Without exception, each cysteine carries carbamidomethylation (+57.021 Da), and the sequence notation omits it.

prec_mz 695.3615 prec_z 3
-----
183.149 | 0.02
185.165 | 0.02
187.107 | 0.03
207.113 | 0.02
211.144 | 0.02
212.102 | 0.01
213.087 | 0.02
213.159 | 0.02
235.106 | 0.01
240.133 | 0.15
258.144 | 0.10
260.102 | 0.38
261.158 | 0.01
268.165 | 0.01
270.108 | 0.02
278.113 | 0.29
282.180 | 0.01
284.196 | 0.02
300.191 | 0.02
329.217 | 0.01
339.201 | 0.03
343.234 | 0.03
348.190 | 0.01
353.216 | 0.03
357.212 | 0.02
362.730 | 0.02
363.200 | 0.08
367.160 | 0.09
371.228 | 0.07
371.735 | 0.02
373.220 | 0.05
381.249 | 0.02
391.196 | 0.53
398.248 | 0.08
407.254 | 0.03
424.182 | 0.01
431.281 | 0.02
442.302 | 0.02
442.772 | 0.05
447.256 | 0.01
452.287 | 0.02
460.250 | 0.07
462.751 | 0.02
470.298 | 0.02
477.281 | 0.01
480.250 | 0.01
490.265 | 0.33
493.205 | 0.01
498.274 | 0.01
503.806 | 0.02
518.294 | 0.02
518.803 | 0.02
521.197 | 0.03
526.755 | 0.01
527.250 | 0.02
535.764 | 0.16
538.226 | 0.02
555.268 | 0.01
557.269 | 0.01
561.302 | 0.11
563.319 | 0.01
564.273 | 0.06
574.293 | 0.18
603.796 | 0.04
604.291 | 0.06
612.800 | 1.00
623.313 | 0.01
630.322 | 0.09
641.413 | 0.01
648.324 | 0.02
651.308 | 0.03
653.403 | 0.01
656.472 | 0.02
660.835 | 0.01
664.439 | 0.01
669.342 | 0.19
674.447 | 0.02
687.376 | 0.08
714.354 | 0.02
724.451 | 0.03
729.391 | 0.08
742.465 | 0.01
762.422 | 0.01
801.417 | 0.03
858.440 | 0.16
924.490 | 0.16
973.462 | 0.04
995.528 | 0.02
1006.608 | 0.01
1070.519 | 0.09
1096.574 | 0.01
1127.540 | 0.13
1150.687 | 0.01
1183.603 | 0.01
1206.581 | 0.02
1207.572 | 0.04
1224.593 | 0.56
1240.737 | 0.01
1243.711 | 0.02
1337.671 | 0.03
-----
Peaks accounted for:
| m/z | ion |
|---|---|
| 183.149 | int. LP-CO |
| 185.165 | int. LV-CO |
| 187.107 | int. SV |
| 211.144 | int. LP |
| 213.087 | int. PD |
| 213.159 | int. LV |
| 240.133 | int. VAS-H2O |
| 258.144 | int. VAS |
| 260.102 | b2-H2O |
| 261.158 | int. FL |
| 268.165 | int. LPG |
| 270.108 | int. GPD |
| 278.113 | b2 |
| 282.180 | int. SVL-H2O |
| 284.196 | int. LVA |
| 300.191 | int. SVL |
| 357.212 | int. VASV |
| 363.200 | a3 |
| 367.160 | int. PGPD |
| 371.228 | int. LVAS |
| 373.220 | y3 |
| 391.196 | b3 |
| 424.182 | int. PGPDG |
| 460.250 | y4 |
| 490.265 | b4 |
| 526.755 | y10-H2O^2 |
| 527.250 | y10-NH3^2 |
| 535.764 | y10^2 |
| 538.226 | int. PGPDGN |
| 555.268 | y11-H2O^2 |
| 557.269 | y5-NH3 |
| 561.302 | b5 |
| 564.273 | y11^2 |
| 574.293 | y5 |
| 603.796 | y12-H2O^2 |
| 604.291 | y12-NH3^2 |
| 612.800 | y12^2 |
| 630.322 | b6-H2O |
| 660.835 | y13-NH3^2 |
| 669.342 | y13^2 |
| 687.376 | y6 |
| 729.391 | b7-H2O |
| 801.417 | y7 |
| 858.440 | y8 |
| 973.462 | y9 |
| 1070.519 | y10 |
| 1127.540 | y11 |
| 1206.581 | y12-H2O |
| 1207.572 | y12-NH3 |
| 1224.593 | y12 |
| 1337.671 | y13 |
Peptide call: (carb)-SFLVASVLPGPDGNINSPTR, 0.99
Modifications: carbamylation on the N-terminus | Calculated mass: 2083.0698 Da | Cleavages seen: 15 of 19 | Species: Homo sapiens | Observed mass: 2083.063 Da | Residues the ladder does not order: S1-F2, S6-V7, P18-R20

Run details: Source species: Homo sapiens. Protein digestion was performed with trypsin. Fragmentation by HCD.